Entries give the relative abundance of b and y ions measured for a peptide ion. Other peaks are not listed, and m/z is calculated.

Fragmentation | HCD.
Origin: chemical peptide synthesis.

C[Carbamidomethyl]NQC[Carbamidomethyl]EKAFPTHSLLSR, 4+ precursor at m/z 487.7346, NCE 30
175.119   16% <y1>, 262.151   3% <y2>, 275.081   14% <b2>, 356.709   37% <y6++>, 375.235   25% <y3>, 403.139   10% <b3>,
407.233   11% <y7++>, 446.176   3% <b7++>, 455.759   92% <y8++>, 458.529   4% <b11+++>, 515.933   25% <y13+++>, 519.710   2% <b8++>,
529.293   36% <y9++>, 558.619   14% <y14+++>, 563.170   2% <b4>, 564.812   18% <y10++>, 575.351   100% <y5>, 596.633   19% <y15+++>,
628.859   4% <y11++>, 692.213   4% <b5>, 693.380   9% <y12++>, 712.410   25% <y6>, 773.396   9% <y13++>, 813.458   11% <y7>,
891.345   3% <b7>, 910.510   18% <y8>

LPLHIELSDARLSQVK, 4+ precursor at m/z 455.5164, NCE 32
147.113   14% <y1>, 211.144   5% <b2>, 246.181   5% <y2>, 352.211   2% <b6++>, 401.251   100% <y7++>, 458.764   2% <y8++>,
461.287   8% <b4>, 499.279   46% <y13+++>, 502.280   8% <y9++>, 536.974   9% <y14+++>, 558.822   13% <y10++>, 569.325   22% <y15+++>,
574.356   2% <y5>, 623.344   21% <y11++>, 679.893   23% <b12++>, 703.414   3% <b6>, 748.415   14% <y13++>, 801.494   2% <y7>,
804.957   2% <y14++>, 1003.553   2% <y9>, 1116.637   2% <y10>, 1245.695   3% <b11>

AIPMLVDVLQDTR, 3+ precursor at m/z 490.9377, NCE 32
175.119   24% <y1>, 185.128   15% <b2>, 276.167   7% <y2>, 316.672   5% <y5++>, 391.194   38% <y3>, 519.252   100% <y4>,
632.336   35% <y5>, 731.405   11% <y6>, 846.432   23% <y7>, 945.500   17% <y8>, 1058.584   19% <y9>, 1189.625   7% <y10>

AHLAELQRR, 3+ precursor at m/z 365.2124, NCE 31
175.119   14% <y1>, 209.103   36% <b2>, 286.685   17% <y4++>, 322.187   6% <b3>, 351.206   3% <y5++>, 386.725   38% <y6++>,
393.224   1% <b4>, 443.267   100% <y7++>, 459.279   2% <y3>, 511.796   6% <y8++>, 572.363   2% <y4>, 701.405   2% <y5>,
772.442   3% <y6>

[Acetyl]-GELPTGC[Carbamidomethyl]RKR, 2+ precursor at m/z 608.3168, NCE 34
175.119   78% <y1>, 229.082   55% <b2>, 303.214   13% <y2>, 338.687   5% <y5++>, 342.166   16% <b3>, 437.737   73% <y7++>,
494.279   100% <y8++>, 558.801   3% <y9++>, 676.367   5% <y5>, 777.415   6% <y6>, 874.468   33% <y7>, 913.420   6% <b8>,
1041.515   39% <b9>

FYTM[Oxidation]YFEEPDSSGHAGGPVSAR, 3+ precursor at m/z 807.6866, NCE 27
175.119   7% <y1>, 246.156   3% <y2>, 311.139   24% <b2>, 333.188   5% <y3>, 412.187   11% <b3>, 426.228   7% <y9++>,
454.738   3% <y10++>, 529.309   3% <y5>, 541.771   15% <y12++>, 559.222   13% <b4>, 586.331   7% <y6>, 643.352   23% <y7>,
647.810   90% <y14++>, 712.332   28% <y15++>, 714.389   22% <y8>, 722.285   8% <b5>, 776.853   62% <y16++>, 850.387   100% <y17++>,
869.354   3% <b6>, 908.470   6% <y10>, 931.919   83% <y18++>, 995.502   4% <y11>, 1005.437   28% <y19++>, 1055.960   34% <y20++>,
1082.534   4% <y12>, 1137.492   3% <y21++>, 1197.561   2% <y13>, 1294.613   20% <y14>, 1423.656   3% <y15>

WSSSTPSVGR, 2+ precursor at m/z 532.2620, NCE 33
175.119   12% <y1>, 232.140   8% <y2>, 258.150   10% <y5++>, 274.119   13% <b2>, 308.674   1% <y6++>, 331.209   4% <y3>,
361.151   2% <b3>, 418.241   8% <y4>, 515.294   100% <y5>, 616.341   19% <y6>, 703.373   35% <y7>, 790.405   99% <y8>,
877.437   79% <y9>

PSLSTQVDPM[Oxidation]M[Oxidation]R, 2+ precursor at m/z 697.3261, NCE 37
175.119   16% <y1>, 185.092   98% <b2>, 298.176   29% <b3>, 322.154   4% <y2>, 385.208   20% <b4>, 486.256   2% <b5>,
566.242   100% <y4>, 614.314   8% <b6>, 681.269   18% <y5>, 828.410   8% <b8>, 908.396   8% <y7>, 1009.444   8% <y8>,
1096.476   12% <y9>, 1296.592   2% <y11>

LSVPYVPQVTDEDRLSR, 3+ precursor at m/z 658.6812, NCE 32
175.119   3% <y1>, 201.123   11% <b2>, 375.235   2% <y3>, 388.206   2% <y6++>, 531.336   7% <y4>, 545.778   1% <y9++>,
609.807   2% <y10++>, 646.363   1% <y5>, 658.334   100% <y11++>, 707.868   21% <y12++>, 775.406   4% <y6>, 789.400   15% <y13++>,
837.926   93% <y14++>, 887.460   3% <y15++>, 930.976   5% <y16++>, 1315.660   3% <y11>

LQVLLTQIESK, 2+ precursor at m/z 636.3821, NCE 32
147.113   5% <y1>, 234.145   9% <y2>, 242.150   100% <b2>, 341.218   34% <b3>, 363.187   7% <y3>, 454.302   7% <b4>,
476.271   10% <y4>, 567.386   1% <b5>, 604.330   8% <y5>, 668.434   3% <b6>, 705.378   43% <y6>, 818.462   37% <y7>,
931.546   55% <y8>, 1030.614   78% <y9>

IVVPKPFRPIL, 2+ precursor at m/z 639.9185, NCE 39
132.102   1% <y1>, 213.160   72% <b2>, 312.228   2% <b3>, 342.239   3% <y3>, 371.734   6% <y6++>, 435.782   5% <y7++>,
484.308   6% <y8++>, 498.340   2% <y4>, 533.842   2% <y9++>, 583.376   1% <y10++>, 645.408   4% <y5>, 742.461   100% <y6>,
870.556   10% <y7>, 967.609   97% <y8>, 1066.677   15% <y9>, 1165.746   2% <y10>